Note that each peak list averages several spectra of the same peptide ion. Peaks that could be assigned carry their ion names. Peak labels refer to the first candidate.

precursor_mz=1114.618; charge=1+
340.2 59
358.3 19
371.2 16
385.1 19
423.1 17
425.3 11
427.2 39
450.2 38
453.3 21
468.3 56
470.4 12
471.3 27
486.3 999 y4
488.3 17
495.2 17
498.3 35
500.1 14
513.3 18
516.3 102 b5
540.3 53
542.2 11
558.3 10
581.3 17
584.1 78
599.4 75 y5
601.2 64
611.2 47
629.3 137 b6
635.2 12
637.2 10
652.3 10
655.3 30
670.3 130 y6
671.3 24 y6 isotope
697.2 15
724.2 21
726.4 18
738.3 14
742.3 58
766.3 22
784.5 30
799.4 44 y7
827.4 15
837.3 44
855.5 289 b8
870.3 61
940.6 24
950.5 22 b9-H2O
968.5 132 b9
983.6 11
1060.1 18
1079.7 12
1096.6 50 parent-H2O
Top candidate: MIAEAIPELK
Conf.: 0.99
Alternative assignments: n/a
Mods: none | Chemical formula: C50H87N11O15S | Calculated monoisotopic mass: 1113.6104 Da | Bonds covered: 6 of 9 | Protein match: Malate dehydrogenase, mitochondrial (Mdh2, P04636) | Position in protein: 315-324 | Species: Rattus norvegicus | Order not fixed by the main ion series: M1-A3, P7-E8

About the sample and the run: The sample material stems from Rattus norvegicus. Fragmentation: CID. Fragments were measured at unit resolution, so match them within 0.5 m/z.